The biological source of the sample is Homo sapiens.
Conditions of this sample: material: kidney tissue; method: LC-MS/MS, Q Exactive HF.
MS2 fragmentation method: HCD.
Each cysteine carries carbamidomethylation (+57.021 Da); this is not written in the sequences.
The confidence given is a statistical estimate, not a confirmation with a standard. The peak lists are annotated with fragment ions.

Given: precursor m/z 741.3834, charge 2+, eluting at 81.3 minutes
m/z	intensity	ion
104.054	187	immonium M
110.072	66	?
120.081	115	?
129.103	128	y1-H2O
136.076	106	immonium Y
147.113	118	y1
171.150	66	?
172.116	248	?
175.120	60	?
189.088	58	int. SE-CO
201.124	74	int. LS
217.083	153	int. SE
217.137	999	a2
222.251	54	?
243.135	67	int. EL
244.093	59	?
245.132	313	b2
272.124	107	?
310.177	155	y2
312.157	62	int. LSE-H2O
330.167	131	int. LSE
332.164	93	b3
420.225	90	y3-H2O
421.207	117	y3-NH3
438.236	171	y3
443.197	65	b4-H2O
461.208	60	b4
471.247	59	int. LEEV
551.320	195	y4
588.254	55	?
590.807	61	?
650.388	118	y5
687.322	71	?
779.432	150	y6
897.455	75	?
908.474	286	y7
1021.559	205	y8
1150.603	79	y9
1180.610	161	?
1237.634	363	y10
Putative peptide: MLSELEEVIQYK (near certain, 99%)
Modified residues: none
Chemical formula: C66H108N14O22S
Calculated monoisotopic mass: 1480.7483 Da
Precursor error: +2.6 ppm
Matched intensity: 79%
Source protein: Serine/threonine-protein kinase mTOR (MTOR, P42345)
Species: Homo sapiens
Measured neutral mass: 1480.752 Da
Order not fixed by the main ion series: M1-L2